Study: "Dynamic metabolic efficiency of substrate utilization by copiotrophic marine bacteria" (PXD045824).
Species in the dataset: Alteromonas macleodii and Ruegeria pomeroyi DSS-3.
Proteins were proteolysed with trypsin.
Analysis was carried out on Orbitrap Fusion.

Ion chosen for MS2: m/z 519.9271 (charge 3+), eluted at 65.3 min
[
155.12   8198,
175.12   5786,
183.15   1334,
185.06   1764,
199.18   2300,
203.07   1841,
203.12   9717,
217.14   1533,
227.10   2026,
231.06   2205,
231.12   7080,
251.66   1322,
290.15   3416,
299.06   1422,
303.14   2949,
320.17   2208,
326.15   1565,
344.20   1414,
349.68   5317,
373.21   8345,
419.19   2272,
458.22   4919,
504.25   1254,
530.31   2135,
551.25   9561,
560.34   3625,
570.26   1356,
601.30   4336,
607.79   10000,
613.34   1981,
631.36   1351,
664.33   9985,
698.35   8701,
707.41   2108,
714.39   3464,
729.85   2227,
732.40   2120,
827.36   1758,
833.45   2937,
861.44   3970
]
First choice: VMIIGEAPGRDEDR - 99%
Modifications: none; Formula: C64H108N20O23S; Precursor mass error: -1.4 ppm; Protein match: Type-4 uracil-DNA glycosylase (udgA, Q5LX74); Position in protein: 115-128; Organism: Ruegeria pomeroyi
Assignments:
175.12	y1
203.12	a2
231.12	b2
290.15	y2
344.20	b3
419.19	y3
458.22	y8²⁺
551.25	y10²⁺
607.79	y11²⁺
664.33	y12²⁺
729.85	y13²⁺
827.36	y7-NH3